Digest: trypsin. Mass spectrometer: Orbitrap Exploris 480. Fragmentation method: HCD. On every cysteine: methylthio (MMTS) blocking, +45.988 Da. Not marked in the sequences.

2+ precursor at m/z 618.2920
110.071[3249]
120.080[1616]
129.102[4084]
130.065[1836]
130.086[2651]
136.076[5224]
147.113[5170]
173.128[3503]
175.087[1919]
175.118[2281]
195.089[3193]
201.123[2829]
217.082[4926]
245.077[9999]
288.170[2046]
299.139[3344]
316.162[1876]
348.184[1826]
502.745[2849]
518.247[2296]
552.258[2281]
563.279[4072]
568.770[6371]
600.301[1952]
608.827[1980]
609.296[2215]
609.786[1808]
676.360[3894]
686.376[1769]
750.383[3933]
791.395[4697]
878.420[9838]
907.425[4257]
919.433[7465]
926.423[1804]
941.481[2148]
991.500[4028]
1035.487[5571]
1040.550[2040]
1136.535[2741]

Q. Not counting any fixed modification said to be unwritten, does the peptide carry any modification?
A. No modification to report.

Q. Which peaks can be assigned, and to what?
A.
  129.102 y(1)-H2O
  130.086 y(1)-NH3
  147.113 y(1)
  173.128 internal LS-CO
  201.123 internal LS
  217.082 a(2)
  245.077 b(2)
  348.184 y(4)
  552.258 y(11)-NH3 2+
  563.279 y(6)
  609.786 precursor-NH3 2+
  676.360 y(7)
  791.395 y(8)
  878.420 y(9)
  991.500 y(10)

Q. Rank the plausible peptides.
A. DELSDISQGGSK
How sure: 99%

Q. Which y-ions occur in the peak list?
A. y1, y4, y6, y7, y8, y9 and y10.

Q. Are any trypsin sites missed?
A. No.

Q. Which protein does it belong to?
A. C-Jun-amino-terminal kinase-interacting protein 4 (Spag9, A0A0G2K6E8), residues 262 to 273.